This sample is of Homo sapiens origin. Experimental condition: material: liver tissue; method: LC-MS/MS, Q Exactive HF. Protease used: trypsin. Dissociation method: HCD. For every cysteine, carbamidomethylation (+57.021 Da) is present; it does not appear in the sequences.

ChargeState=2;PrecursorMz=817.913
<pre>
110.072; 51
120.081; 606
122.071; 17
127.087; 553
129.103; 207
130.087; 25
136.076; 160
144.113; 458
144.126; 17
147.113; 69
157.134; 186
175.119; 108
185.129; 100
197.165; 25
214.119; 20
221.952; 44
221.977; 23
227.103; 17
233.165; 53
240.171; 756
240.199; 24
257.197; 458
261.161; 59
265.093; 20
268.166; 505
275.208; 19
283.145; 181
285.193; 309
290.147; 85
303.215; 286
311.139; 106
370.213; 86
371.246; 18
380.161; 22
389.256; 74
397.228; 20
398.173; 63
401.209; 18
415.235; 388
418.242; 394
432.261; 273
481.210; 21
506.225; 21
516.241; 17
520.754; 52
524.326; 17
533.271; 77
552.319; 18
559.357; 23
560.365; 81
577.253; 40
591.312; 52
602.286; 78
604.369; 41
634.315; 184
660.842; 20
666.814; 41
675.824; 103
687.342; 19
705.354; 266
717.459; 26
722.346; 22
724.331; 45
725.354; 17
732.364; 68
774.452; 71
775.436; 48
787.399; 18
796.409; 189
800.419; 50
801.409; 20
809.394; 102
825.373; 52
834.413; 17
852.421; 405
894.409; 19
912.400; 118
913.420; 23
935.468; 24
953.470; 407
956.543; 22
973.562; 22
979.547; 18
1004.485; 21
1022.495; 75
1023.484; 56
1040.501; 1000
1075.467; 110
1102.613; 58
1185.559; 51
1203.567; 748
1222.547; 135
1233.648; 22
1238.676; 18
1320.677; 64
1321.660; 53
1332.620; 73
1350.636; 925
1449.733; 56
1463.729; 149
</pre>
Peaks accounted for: {"147.113": "y1+", "303.215": "y2+", "418.242": "y3+", "533.271": "y4+", "634.315": "y5+", "705.354": "y6+", "852.421": "y7+", "953.470": "y8+", "1040.501": "y9+", "520.754": "y9++", "1203.567": "y10+", "602.286": "y10++", "1350.636": "y11+", "675.824": "y11++", "1463.729": "y12+", "732.364": "y12++", "285.193": "b2+", "432.261": "b3+", "1332.620": "b11+", "666.814": "b11++", "129.103": "y1-H2O+", "130.087": "y1-NH3+", "516.241": "y4-NH3+", "687.342": "y6-H2O+", "834.413": "y7-H2O+", "935.468": "y8-H2O+", "1022.495": "y9-H2O+", "1023.484": "y9-NH3+", "1185.559": "y10-H2O+", "268.166": "b2-NH3+", "415.235": "b3-NH3+", "144.113": "a1+", "257.197": "a2+", "809.394": "parent-NH3++", "233.165": "int. LF-CO", "261.161": "int. LF", "283.145": "int. FY-CO", "311.139": "int. FY", "380.161": "int. FYS-H2O", "398.173": "int. FYS", "120.081": "immonium F", "136.076": "immonium Y"}
Ranking:
  [Carbamyl]-KLFYSTFATDDRK: fairly high
  K[Carbamyl]LFYSTFATDDRK: very low
The peaks do not settle the modification site.
Monoisotopic mass: 1633.8100 Da
Species: Homo sapiens
Measured neutral mass: 1633.811 Da
Order not shown by the fragments: none